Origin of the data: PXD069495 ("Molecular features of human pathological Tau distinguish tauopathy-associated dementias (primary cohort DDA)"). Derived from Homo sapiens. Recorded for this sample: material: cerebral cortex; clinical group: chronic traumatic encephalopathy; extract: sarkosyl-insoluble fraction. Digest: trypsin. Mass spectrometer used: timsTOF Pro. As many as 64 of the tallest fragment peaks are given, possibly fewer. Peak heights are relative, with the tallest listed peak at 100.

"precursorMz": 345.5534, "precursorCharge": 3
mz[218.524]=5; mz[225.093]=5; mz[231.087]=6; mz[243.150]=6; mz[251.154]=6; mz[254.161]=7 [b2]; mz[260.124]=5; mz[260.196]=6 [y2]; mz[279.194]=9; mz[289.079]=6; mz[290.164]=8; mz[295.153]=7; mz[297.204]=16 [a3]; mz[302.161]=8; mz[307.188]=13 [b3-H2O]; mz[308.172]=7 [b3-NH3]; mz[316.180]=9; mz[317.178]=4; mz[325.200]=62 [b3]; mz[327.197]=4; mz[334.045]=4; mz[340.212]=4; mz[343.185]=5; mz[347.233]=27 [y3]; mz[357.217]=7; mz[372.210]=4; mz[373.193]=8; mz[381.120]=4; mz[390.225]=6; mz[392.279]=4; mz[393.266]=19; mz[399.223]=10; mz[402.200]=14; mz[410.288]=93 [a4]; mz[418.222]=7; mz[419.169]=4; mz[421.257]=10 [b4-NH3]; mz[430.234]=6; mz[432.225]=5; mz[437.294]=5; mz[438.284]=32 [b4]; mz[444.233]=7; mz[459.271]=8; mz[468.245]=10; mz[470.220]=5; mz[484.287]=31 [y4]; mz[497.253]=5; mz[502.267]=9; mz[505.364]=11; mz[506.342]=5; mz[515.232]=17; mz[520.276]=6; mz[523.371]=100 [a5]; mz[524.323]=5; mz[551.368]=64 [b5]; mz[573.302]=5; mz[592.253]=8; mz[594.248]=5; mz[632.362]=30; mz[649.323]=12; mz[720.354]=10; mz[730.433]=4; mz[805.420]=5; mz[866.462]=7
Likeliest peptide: RPAILHSLK
Match confidence: secure
Also possible: none in contention
Molecular formula: C47H83N15O11; Explained intensity: 55%; Backbone bonds with an ion: 6 of 8; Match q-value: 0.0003; Observed mass: 1033.638 Da; Order not fixed by the main ion series: R1-P2, L8-K9